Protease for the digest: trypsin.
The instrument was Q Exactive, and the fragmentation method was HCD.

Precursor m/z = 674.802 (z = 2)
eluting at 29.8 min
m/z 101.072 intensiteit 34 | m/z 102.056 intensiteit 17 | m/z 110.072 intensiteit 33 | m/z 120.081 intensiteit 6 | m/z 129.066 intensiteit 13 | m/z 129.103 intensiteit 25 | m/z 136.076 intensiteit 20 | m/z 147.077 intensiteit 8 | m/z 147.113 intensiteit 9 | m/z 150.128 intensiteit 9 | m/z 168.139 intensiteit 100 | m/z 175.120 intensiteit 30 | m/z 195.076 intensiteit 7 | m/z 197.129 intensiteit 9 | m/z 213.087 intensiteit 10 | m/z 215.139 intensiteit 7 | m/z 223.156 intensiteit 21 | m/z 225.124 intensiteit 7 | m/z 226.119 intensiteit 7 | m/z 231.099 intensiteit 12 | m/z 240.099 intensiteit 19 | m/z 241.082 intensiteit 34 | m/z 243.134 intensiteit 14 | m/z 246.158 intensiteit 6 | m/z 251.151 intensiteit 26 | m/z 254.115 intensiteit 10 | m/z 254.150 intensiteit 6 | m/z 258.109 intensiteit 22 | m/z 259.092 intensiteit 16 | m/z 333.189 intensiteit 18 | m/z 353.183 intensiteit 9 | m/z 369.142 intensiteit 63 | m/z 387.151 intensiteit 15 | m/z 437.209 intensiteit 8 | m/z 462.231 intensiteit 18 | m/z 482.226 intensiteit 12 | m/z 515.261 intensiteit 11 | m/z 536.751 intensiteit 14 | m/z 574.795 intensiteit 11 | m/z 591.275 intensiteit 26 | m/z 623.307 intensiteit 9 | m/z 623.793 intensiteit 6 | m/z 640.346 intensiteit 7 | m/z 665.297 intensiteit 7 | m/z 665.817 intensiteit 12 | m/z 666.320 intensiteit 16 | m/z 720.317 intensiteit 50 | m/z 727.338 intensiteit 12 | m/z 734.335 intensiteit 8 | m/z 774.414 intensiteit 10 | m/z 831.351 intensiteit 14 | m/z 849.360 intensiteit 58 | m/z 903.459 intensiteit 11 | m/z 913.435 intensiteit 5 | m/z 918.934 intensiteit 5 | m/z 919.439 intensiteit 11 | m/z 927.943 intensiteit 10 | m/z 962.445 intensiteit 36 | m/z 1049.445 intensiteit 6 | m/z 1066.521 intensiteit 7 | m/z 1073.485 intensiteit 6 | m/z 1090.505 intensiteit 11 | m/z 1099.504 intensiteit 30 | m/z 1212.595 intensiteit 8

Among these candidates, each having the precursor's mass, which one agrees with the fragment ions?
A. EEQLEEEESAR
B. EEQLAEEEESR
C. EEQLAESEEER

Which one? A, EEQLEEEESAR. Matched b and y ion counts: 11 for A, 6 for B and 6 for C.

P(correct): 0.99
Explained peaks:
imm Q 101.072
a1 102.056
y1 175.120
internal-LE-CO 215.139
internal-LE-H2O 225.124
a2 231.099
internal-EQ-H2O 240.099
b2-H2O 241.082
internal-LE 243.134
y2 246.158
internal-EQ 258.109
b2 259.092
y3 333.189
b3-H2O 369.142
b3 387.151
y4 462.231
b4-H2O 482.226
y9-H2O²⁺ 536.751
y5 591.275
y6 720.317
y7-H2O 831.351
y7 849.360
y8 962.445
y9-NH3 1073.485
y9 1090.505